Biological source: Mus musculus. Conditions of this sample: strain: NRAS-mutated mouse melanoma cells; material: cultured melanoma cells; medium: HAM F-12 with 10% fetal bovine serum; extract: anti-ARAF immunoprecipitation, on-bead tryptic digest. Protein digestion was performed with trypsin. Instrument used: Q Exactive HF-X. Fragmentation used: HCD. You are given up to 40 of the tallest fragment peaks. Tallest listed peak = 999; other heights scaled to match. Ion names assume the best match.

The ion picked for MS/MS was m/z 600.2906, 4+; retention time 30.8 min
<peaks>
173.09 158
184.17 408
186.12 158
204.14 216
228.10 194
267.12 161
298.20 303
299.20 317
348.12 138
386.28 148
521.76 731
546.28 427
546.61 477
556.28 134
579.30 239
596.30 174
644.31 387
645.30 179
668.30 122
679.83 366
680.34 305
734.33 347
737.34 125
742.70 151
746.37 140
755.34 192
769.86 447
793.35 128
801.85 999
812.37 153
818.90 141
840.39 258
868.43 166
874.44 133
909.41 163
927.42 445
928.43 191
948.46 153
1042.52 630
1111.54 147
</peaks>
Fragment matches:
521.76 y10++
1042.52 y10
927.42 b9
644.31 y13++
679.83 y14++
840.39 b8
204.14 y2
928.43 y9-NH3
868.43 b18-H2O++
909.41 b9-H2O
186.12 y2-H2O
173.09 b2
742.70 y22+++
1111.54 b11
556.28 b11++
874.44 y8
668.30 internal PRPDSN[Deamidated]
Interpretation: ATPRPDSN[Deamidated]SLASSAPATKDNPDGK (highly likely)
Mods: deamidation on N8
Calculated mass: 2397.1408 Da
Mass error: -3.1 ppm
Explained intensity: 42%
Source protein: Treacle protein (Tcof1, O08784)
Protein positions: 1065-1088
Taxon: Mus musculus
Observed mass: 2397.133 Da
Order not shown by the fragments: A1-T2, P3-N8, S12-A14, P15-A16, T17-D22, G23-K24